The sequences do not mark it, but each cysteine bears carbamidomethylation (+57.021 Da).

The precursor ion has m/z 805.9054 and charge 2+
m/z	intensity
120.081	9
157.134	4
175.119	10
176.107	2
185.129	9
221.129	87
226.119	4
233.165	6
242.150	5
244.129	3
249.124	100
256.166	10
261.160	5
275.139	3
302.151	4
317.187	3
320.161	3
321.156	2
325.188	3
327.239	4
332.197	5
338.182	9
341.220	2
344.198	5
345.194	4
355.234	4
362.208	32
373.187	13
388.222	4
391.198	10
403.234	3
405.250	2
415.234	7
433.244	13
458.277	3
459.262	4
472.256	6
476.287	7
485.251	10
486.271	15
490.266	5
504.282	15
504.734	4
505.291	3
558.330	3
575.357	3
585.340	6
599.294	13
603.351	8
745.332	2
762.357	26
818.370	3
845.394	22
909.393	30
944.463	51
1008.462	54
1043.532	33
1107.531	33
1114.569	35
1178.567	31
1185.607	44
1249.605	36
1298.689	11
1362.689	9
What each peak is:
m/z 120.081: immonium F
m/z 157.134: internal IA-CO
m/z 175.119: y1
m/z 185.129: internal IA
m/z 221.129: a2
m/z 233.165: internal FI-CO
m/z 242.150: internal AAV
m/z 249.124: b2
m/z 256.166: internal IAA
m/z 261.160: internal FI
m/z 321.156: y2-NH3
m/z 332.197: internal FIA
m/z 338.182: y2
m/z 341.220: internal AAVV
m/z 344.198: b3-H2O
m/z 355.234: internal IAAV
m/z 362.208: b3
m/z 403.234: internal FIAA
m/z 405.250: a4
m/z 415.234: b4-H2O
m/z 433.244: b4
m/z 476.287: a5
m/z 485.251: y3
m/z 486.271: b5-H2O
m/z 504.282: b5
m/z 504.734: y7++
m/z 575.357: a6
m/z 585.340: b6-H2O
m/z 599.294: y4
m/z 603.351: b6
m/z 745.332: y5-NH3
m/z 762.357: y5
m/z 845.394: y6-CH4SO
m/z 909.393: y6
m/z 944.463: y7-CH4SO
m/z 1008.462: y7
m/z 1043.532: y8-CH4SO
m/z 1107.531: y8
m/z 1114.569: y9-CH4SO
m/z 1178.567: y9
m/z 1185.607: y10-CH4SO
m/z 1249.605: y10
m/z 1298.689: y11-CH4SO
m/z 1362.689: y11
Assignment: TFIAAVVM(+15.99)YNFYR (secure, 99%)
Modifications: oxidation on M8
Elemental formula: C77H111N17O19S
Explained intensity: 91%
Bond coverage: 11 of 12
Taxon: Homo sapiens
Neutral mass: 1609.796 Da
Order not shown by the fragments: T1-F2

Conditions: This one is from Homo sapiens. The proteins underwent trypsin digestion. Fragmented using HCD.